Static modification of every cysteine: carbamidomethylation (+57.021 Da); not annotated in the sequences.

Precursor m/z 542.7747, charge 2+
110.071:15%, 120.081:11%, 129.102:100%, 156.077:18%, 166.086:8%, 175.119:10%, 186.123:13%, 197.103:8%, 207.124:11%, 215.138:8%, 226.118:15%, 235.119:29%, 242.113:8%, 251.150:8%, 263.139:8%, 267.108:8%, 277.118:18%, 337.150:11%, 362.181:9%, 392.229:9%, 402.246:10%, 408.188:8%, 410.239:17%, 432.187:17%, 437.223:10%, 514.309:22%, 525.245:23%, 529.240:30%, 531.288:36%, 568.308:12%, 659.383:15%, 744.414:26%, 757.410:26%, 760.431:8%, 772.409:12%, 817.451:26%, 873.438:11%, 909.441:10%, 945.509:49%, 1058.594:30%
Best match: EGKLQPHEF
Match confidence: medium
Could also be: none
Observed mass: 1083.535 Da
Assignments:
110.071:15% (imm. H), 120.081:11% (imm. F), 129.102:100% (?), 156.077:18% (?), 166.086:8% (y1), 175.119:10% (?), 186.123:13% (?), 197.103:8% (?), 207.124:11% (?), 215.138:8% (?), 226.118:15% (?), 235.119:29% (?), 242.113:8% (?), 251.150:8% (?), 263.139:8% (?), 267.108:8% (?), 277.118:18% (y2-18), 337.150:11% (?), 362.181:9% (?), 392.229:9% (?), 402.246:10% (?), 408.188:8% (?), 410.239:17% (b4-18), 432.187:17% (y3), 437.223:10% (?), 514.309:22% (?), 525.245:23% (?), 529.240:30% (y4), 531.288:36% (?), 568.308:12% (?), 659.383:15% (?), 744.414:26% (?), 757.410:26% (?), 760.431:8% (?), 772.409:12% (b7-18), 817.451:26% (?), 873.438:11% (?), 909.441:10% (?), 945.509:49% (?), 1058.594:30% (?)

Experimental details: Sample origin: Caenorhabditis elegans. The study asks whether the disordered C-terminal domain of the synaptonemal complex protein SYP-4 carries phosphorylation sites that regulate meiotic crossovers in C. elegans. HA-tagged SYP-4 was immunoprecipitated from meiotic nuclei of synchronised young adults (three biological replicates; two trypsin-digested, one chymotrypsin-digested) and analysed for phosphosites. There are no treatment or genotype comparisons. Sample conditions: strain: syp-4::ha(ie29); gfp::cosa-1(meIs8); genotype: HA-tagged SYP-4, GFP-tagged COSA-1; material: meiotic nuclei from germline; time: young adult (48 hours after L1); medium: peptone-enriched nematode growth medium with E. coli OP50; treatment: bait: anti-HA antibody (SYP-4::HA); extract: anti-HA immunoprecipitation, in-gel digestion. Protein digestion was performed with chymotrypsin.